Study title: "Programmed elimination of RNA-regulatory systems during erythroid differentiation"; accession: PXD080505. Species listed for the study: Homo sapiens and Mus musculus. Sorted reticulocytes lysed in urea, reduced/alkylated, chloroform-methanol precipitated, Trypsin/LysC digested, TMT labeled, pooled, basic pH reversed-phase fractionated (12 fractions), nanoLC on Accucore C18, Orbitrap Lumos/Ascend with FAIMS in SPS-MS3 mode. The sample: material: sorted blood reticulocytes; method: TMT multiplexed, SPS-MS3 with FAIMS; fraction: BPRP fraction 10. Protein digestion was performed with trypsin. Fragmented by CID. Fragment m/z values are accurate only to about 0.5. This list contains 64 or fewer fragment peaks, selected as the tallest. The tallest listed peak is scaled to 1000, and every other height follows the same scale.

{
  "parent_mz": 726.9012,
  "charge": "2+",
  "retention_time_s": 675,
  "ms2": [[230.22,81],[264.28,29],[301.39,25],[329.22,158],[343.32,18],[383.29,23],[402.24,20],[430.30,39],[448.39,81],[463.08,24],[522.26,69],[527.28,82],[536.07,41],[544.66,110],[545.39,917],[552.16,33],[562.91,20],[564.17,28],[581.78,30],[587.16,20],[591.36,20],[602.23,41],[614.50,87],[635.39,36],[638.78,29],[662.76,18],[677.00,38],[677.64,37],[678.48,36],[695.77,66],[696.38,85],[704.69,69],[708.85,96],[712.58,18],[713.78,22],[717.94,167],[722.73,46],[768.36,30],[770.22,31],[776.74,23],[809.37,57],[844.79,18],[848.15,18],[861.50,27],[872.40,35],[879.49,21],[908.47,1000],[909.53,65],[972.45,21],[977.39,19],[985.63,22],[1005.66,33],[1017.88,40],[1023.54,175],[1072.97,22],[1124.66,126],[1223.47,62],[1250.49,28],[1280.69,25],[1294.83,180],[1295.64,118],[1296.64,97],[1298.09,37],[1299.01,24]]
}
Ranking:
1. (tmt)-VTDGESATSK(tmt) 99%
Mods: a TMT 6/10/11-plex tag on the N-terminus and a TMT 6/10/11-plex tag on K10
Chemical formula: C55[13C]8H107N13[15N]2O23
Bond coverage: 5 of 9
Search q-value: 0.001
Source protein: DmX-like protein 1 (DMXL1, Q9Y485)
Location: 1004-1013
Taxon: Homo sapiens
Measured neutral mass: 1451.788 Da
Residues the ladder does not order: E5-S6, A7-K10
Labelled peaks:
m/z 301.39: a1
m/z 329.22: b1
m/z 402.24: a2
m/z 430.30: b2
m/z 527.28: b3-18
m/z 545.39: b3
m/z 602.23: b4
m/z 635.39: y4
m/z 717.94: prec-18^2
m/z 861.50: a7
m/z 908.47: y7
m/z 909.53: y7 13C
m/z 972.45: b8-18
m/z 1005.66: y8-18
m/z 1023.54: y8
m/z 1124.66: y9